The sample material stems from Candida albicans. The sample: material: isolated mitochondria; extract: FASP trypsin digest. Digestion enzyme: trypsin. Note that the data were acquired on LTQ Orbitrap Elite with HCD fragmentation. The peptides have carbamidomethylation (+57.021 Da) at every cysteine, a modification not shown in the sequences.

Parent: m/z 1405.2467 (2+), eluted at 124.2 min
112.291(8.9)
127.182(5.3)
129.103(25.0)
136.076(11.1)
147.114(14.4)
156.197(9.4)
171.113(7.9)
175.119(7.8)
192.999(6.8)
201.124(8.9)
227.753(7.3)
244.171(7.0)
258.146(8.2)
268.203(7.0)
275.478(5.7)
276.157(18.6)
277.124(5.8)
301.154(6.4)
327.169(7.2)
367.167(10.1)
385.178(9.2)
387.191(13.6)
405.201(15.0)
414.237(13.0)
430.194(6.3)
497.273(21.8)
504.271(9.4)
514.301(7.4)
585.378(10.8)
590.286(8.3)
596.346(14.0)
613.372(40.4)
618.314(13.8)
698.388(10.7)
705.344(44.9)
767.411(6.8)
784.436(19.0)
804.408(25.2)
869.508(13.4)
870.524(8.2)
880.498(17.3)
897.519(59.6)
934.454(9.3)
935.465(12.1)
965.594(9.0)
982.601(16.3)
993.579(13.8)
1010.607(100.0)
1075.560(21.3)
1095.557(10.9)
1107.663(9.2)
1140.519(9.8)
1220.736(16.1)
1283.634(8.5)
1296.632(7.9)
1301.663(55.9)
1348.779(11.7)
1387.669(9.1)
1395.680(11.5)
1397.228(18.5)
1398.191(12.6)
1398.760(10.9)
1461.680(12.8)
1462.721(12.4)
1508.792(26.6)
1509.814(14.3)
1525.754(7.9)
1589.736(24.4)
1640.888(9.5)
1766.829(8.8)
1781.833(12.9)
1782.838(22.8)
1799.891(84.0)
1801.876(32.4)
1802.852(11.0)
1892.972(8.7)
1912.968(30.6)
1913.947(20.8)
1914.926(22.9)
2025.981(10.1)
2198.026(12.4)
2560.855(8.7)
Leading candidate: KASLNVGNILPLGACPEGTIVSNVEEK
Assignment confidence: 99%
Mods: only the fixed ones
Monoisotopic mass: 2808.4691 Da
Precursor mass error: +3.5 ppm
Backbone bonds with an ion: 18 of 26
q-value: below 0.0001
Protein's organism: Candida albicans
Measured neutral mass: 2808.479 Da
Order not shown by the fragments: K1-N5, G7-N8, G13-A14, P16-E17, G18-T19
Identified fragments: y1 +K at 147.114; y2 +E at 276.157; y3 +E at 405.201; y4 +V at 504.271; y5 +N at 618.314; y6 +S at 705.344; y7 +V at 804.408; y10 +GTI at 1075.560; y12 +PE at 1301.663; y13 +C at 1461.680; y15 +GA at 1589.736; y17 +PL at 1799.891; y18 +L at 1912.968; b5 at 514.301; b6 +V at 613.372; b8 +GN at 784.436; b9 +I at 897.519; b10 +L at 1010.607; b11 +P at 1107.663; b12 +L at 1220.736; b14 +GA at 1348.779; b19 at 1892.972; y1-18 at 129.103; y2-18 at 258.146; y3-18 at 387.191; y12-18 at 1283.634; y17-17 at 1782.838; b5-17 at 497.273; b6-17 at 596.346; b8-17 at 767.411; b9-17 at 880.498; b10-17 at 993.579; a6 at 585.378; internal LG at 171.113; internal SL at 201.124; internal VSN at 301.154; internal SLNV at 414.237; internal SNVE at 430.194